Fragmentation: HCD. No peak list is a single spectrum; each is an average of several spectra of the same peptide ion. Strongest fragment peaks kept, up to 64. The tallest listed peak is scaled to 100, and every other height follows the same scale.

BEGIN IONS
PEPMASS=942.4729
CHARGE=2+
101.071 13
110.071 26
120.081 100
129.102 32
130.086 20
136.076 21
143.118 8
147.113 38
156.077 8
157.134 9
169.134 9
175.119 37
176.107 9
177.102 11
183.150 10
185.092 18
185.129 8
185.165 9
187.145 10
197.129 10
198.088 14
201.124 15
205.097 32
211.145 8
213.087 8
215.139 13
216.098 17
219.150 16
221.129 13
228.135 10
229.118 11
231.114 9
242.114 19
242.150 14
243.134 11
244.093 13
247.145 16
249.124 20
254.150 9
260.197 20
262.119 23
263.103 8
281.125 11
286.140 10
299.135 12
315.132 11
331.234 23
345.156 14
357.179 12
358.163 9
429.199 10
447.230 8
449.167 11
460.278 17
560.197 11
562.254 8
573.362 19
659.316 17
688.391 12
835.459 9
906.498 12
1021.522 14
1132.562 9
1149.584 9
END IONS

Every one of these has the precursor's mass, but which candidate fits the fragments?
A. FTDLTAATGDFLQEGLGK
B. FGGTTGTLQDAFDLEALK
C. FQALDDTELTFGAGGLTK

B fits best.

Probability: 99%
What each peak is:
* 101.07 = imm. Q
* 120.08 = imm. F
* 129.10 = y1-H2O
* 130.09 = y1-NH3
* 147.11 = y1
* 177.10 = a2
* 198.09 = GGT-H2O internal
* 205.10 = b2
* 216.10 = GGT internal
* 260.20 = y2
* 262.12 = b3
* 315.13 = QDA internal
* 331.23 = y3
* 345.16 = b4-H2O
* 357.18 = LQD internal
* 358.16 = DLE internal
* 429.20 = DLEA internal
* 447.23 = AFDL internal
* 449.17 = DAFD internal
* 460.28 = y4
* 573.36 = y5
* 688.39 = y6
* 835.46 = y7
* 906.50 = y8
* 1021.52 = y9
* 1132.56 = y10-NH3
* 1149.58 = y10